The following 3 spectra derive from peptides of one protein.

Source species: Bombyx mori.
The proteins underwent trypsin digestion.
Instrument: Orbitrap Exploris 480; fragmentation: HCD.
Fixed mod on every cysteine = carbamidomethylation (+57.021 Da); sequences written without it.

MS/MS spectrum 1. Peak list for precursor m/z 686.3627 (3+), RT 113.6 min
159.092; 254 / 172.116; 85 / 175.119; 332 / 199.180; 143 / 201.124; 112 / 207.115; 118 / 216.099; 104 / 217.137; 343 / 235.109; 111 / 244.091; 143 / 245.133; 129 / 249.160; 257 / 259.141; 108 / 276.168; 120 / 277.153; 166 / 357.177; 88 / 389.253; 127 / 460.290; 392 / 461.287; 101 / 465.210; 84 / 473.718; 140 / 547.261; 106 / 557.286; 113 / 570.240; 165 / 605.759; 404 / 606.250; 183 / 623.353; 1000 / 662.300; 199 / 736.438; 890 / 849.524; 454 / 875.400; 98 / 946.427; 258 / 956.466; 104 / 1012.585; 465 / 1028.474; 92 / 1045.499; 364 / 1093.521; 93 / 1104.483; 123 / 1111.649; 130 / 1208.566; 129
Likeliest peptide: MLDDKGNTAVYLLYALTR
Probability correct: 99%
Lower-ranked matches: none in contention
Annotated peaks:
m/z 175.119: y(1)
m/z 207.115: internal YA-CO
m/z 216.099: internal NT
m/z 217.137: a(2)
m/z 235.109: internal YA
m/z 245.133: b(2)
m/z 249.160: internal YL-CO
m/z 259.141: y(2)-NH3
m/z 276.168: y(2)
m/z 277.153: internal YL
m/z 389.253: y(3)
m/z 460.290: y(4)
m/z 465.210: b(9)-NH3++
m/z 473.718: b(9)++
m/z 623.353: y(5)
m/z 736.438: y(6)
m/z 849.524: y(7)
m/z 875.400: b(8)
m/z 946.427: b(9)
m/z 1012.585: y(8)
m/z 1028.474: b(10)-NH3
m/z 1045.499: b(10)
m/z 1111.649: y(9)
m/z 1208.566: b(11)

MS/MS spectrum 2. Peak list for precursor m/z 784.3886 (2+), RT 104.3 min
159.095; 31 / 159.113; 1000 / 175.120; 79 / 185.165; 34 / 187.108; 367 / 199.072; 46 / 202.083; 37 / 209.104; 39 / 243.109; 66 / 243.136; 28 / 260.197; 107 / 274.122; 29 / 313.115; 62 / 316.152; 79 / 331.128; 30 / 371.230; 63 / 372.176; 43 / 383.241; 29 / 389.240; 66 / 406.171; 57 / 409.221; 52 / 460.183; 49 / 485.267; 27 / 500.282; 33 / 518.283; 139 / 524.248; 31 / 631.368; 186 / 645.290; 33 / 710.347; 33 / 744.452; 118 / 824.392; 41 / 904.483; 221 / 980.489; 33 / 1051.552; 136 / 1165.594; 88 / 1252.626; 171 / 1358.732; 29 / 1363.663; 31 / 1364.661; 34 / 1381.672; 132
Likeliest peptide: SVESNFCILEELK
Probability correct: 99%
Lower-ranked matches: none in contention
Annotated peaks:
m/z 159.113: a(2)
m/z 187.108: b(2)
m/z 202.083: internal SN
m/z 243.136: internal LE
m/z 260.197: y(2)
m/z 274.122: internal CI
m/z 313.115: internal ESN-H2O
m/z 316.152: b(3)
m/z 331.128: internal ESN
m/z 371.230: y(3)-H2O
m/z 372.176: internal LEE
m/z 389.240: y(3)
m/z 518.283: y(4)
m/z 631.368: y(5)
m/z 744.452: y(6)
m/z 904.483: y(7)
m/z 1051.552: y(8)
m/z 1165.594: y(9)
m/z 1252.626: y(10)
m/z 1363.663: y(11)-H2O
m/z 1364.661: y(11)-H2O iso1
m/z 1381.672: y(11)

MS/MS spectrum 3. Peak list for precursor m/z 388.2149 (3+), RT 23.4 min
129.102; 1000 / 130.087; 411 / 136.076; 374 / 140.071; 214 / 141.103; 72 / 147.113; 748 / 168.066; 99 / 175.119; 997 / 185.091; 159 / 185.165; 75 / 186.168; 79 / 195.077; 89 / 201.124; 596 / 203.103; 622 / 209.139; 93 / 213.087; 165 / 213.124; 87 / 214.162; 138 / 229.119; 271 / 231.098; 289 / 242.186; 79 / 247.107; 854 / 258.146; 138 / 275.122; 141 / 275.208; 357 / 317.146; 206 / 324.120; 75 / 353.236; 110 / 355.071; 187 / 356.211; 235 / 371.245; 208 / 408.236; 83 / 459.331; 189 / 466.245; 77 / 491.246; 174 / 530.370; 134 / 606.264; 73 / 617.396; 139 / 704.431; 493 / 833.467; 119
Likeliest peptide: VETESSAAIKK
Probability correct: 99%
Lower-ranked matches: none in contention
Annotated peaks:
m/z 129.102: y(1)-H2O
m/z 130.087: y(1)-NH3
m/z 147.113: y(1)
m/z 201.124: a(2)
m/z 229.119: b(2)
m/z 275.208: y(2)
m/z 317.146: internal SSAA
m/z 408.236: y(8)-H2O++
m/z 459.331: y(4)
m/z 530.370: y(5)
m/z 617.396: y(6)
m/z 704.431: y(7)
m/z 833.467: y(8)

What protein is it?
Probable arginine--tRNA ligase, cytoplasmic (101737924, A0A8R1WK71).

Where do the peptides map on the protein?
VETESSAAIKK (66-76), SVESNFCILEELK (92-104), MLDDKGNTAVYLLYALTR (547-564).

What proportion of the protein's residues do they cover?
Coverage = 42/683 residues = 6%.